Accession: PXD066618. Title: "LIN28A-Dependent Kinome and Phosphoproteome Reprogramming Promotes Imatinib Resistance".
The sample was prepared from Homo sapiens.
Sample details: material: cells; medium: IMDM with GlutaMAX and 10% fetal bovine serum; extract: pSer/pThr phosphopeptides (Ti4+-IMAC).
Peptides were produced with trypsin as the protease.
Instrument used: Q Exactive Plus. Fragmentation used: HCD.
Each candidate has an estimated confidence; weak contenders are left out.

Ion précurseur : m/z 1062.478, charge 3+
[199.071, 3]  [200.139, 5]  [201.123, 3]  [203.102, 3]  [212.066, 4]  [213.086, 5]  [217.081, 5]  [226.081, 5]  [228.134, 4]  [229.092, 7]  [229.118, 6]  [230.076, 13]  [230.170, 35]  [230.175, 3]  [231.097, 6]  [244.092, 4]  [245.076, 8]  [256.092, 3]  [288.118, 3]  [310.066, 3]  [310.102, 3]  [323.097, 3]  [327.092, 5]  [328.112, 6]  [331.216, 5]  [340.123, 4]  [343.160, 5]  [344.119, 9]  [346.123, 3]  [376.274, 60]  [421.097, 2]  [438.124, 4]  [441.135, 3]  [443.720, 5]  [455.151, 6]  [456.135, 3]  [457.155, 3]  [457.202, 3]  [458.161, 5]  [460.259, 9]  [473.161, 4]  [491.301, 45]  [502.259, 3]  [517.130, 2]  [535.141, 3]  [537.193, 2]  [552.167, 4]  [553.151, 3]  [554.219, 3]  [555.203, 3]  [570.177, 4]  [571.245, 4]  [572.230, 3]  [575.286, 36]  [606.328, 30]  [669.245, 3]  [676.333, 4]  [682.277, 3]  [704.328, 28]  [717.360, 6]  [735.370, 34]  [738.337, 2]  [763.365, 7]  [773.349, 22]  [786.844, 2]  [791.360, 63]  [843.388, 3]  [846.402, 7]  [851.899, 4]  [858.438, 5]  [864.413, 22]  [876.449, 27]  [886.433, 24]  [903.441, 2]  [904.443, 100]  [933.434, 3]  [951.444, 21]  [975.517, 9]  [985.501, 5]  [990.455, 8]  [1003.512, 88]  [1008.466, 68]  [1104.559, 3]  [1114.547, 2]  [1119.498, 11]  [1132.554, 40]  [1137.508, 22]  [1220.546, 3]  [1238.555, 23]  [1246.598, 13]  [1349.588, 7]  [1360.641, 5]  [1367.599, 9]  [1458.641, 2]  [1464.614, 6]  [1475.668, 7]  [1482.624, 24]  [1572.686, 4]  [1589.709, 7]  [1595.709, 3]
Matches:
1) (tmt)-TEDESLVENNDNIDETEGSEEDDK(tmt) picked at isotope +1, very strong, 99%
PTMs: a TMT 6/10/11-plex tag on the N-terminus and a TMT 6/10/11-plex tag on K24 | Molecular formula: C122[13C]8H204N30[15N]2O60 | Explained intensity: 90% | Backbone bonds with an ion: 23 of 23 | Protein: Isoform 2 of Nuclear autoantigenic sperm protein (NASP, P49321-2) | Taxon: Homo sapiens | Observed mass: 3184.412 Da (M+1 peak) | Stretches of unproven order: none
Ions assigned: y1 = 376.27, y2 = 491.30, y3 = 606.33, y4 = 735.37, y5 = 864.41, y6 = 951.44, y7 = 1008.47, y8 = 1137.51, y9 = 1238.56, y10 = 1367.60, y11 = 1482.62, y12 = 1595.71, b1 = 331.22, b2 = 460.26, b3 = 575.29, b4 = 704.33, b5 = 791.36, b6 = 904.44, b7 = 1003.51, b8 = 1132.55, b9 = 1246.60, b10 = 1360.64, b11 = 1475.67, b12 = 1589.71, y4-H2O = 717.36, y5-H2O = 846.40, y6-H2O = 933.43, y7-H2O = 990.46, y8-H2O = 1119.50, y9-H2O = 1220.55, y10-H2O = 1349.59, y11-H2O = 1464.61, b5-H2O = 773.35, b6-H2O = 886.43, b7-H2O = 985.50, b8-H2O = 1114.55, b11-NH3 = 1458.64, b12-NH3 = 1572.69, a4 = 676.33, a5 = 763.37, a6 = 876.45, a7 = 975.52, a8 = 1104.56, int(ES-H2O) = 199.07, int(NI-CO) = 200.14, int(SL) = 201.12, int(ET-CO) = 203.10, int(ET-H2O) = 213.09, int(ES) = 217.08, int(EN-H2O) = 226.08, int(NI) = 228.13, int(NN) = 229.09, int(VE) = 229.12, int(ND) = 230.08, int(ET) = 231.10, int(EN) = 244.09, int(ED) = 245.08, int(TEG) = 288.12, int(DET-H2O) = 328.11, int(VEN) = 343.16, int(NND) = 344.12, int(DET) = 346.12, int(VENN) = 457.20, int(NNDN) = 458.16, int(ENND) = 473.16, cleaved tag = 230.17